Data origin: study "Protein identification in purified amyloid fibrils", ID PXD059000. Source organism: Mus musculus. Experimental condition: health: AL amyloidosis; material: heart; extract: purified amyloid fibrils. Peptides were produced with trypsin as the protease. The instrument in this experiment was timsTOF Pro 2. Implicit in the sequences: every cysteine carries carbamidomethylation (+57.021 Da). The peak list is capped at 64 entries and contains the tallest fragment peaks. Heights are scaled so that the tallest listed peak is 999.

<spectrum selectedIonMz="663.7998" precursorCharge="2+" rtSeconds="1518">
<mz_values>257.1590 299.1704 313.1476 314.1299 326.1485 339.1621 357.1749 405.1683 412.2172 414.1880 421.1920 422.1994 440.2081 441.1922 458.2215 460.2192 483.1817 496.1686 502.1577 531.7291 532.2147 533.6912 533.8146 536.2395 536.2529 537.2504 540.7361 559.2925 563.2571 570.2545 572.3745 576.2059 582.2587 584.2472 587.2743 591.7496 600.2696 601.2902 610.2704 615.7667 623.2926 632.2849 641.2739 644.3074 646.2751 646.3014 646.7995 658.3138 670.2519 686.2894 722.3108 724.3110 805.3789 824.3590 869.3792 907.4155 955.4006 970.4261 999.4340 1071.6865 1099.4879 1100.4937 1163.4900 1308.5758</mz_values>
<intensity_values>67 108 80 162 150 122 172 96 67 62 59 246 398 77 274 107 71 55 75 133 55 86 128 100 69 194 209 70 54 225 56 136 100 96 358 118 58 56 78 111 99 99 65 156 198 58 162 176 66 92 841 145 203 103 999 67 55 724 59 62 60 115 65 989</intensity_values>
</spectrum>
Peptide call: (+27.99)-VTQTFGENM(+15.99)QK, good, 90%
Formula: C55H87N15O21S
Mass error: -5.4 ppm
Bond coverage: 5 of 10
Protein match: Apolipoprotein A-IV (Apoa4, P06728)
Species: Mus musculus
Observed mass: 1325.585 Da
Peak annotations: y2-H2O (257.1590); b3-H2O (339.1621); b3 (357.1749); b4-H2O (440.2081); b4-NH3 (441.1922); b4 (458.2215); y4 (536.2529); y9-H2O++ (540.7361); b5-H2O (587.2743); y10++ (600.2696); y5-CH4SO (601.2902); b6-H2O (644.3074); y6-CH4SO (658.3138); y6 (722.3108); y7-CH4SO (805.3789); y7 (869.3792); y8 (970.4261)